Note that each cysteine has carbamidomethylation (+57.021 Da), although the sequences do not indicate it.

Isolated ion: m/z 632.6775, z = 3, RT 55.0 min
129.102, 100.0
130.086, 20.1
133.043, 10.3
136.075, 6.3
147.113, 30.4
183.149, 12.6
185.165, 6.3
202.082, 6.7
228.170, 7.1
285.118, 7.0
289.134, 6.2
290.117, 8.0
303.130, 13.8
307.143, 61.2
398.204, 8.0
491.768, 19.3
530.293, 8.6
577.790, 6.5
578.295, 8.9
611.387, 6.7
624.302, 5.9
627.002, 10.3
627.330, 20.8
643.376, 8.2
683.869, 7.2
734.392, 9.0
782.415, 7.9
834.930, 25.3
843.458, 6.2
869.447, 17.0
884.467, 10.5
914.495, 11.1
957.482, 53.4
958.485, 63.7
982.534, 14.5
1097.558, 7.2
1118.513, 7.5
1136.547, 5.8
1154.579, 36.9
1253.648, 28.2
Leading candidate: KVSNTIVGDLSYRTAGSK, probability 0.99
PTMs: none
Mass error: -0.3 ppm
Explained intensity: 63%
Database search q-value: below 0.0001
Measured neutral mass: 1895.011 Da
Residues whose order the peaks leave open: S3-N4, Y12-S17
Marked peaks:
129.102, 100.0 y(1)-H2O
130.086, 20.1 y(1)-NH3
133.043, 10.3 unassigned
136.075, 6.3 imm Y
147.113, 30.4 y(1)
183.149, 12.6 unassigned
185.165, 6.3 unassigned
202.082, 6.7 int. SN
228.170, 7.1 b(2)
285.118, 7.0 int. SNT-H2O
289.134, 6.2 unassigned
290.117, 8.0 unassigned
303.130, 13.8 int. SNT
307.143, 61.2 unassigned
398.204, 8.0 unassigned
491.768, 19.3 y(9)++
530.293, 8.6 b(5)
577.790, 6.5 y(11)++
578.295, 8.9 y(11)++ iso1
611.387, 6.7 unassigned
624.302, 5.9 unassigned
627.002, 10.3 precursor-NH3+++
627.330, 20.8 y(12)++
643.376, 8.2 b(6)
683.869, 7.2 y(13)++
734.392, 9.0 y(14)++
782.415, 7.9 y(7)
834.930, 25.3 y(16)++
843.458, 6.2 unassigned
869.447, 17.0 y(8)
884.467, 10.5 y(17)++
914.495, 11.1 b(9)
957.482, 53.4 unassigned
958.485, 63.7 unassigned
982.534, 14.5 y(9)
1097.558, 7.2 y(10)
1118.513, 7.5 unassigned
1136.547, 5.8 unassigned
1154.579, 36.9 y(11)
1253.648, 28.2 y(12)

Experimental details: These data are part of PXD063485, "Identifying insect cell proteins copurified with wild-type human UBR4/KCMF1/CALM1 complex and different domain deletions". The sample comes from Trichoplusia ni. Sample conditions: strain: High Five cells; material: purified recombinant human UBR4/KCMF1/CALM1 complex with copurified insect proteins; extract: HisTrap affinity and size-exclusion purification. Peptides were generated by digestion with trypsin. The peptide ions were fragmented by HCD; the mass spectrometer was Orbitrap Exploris 480.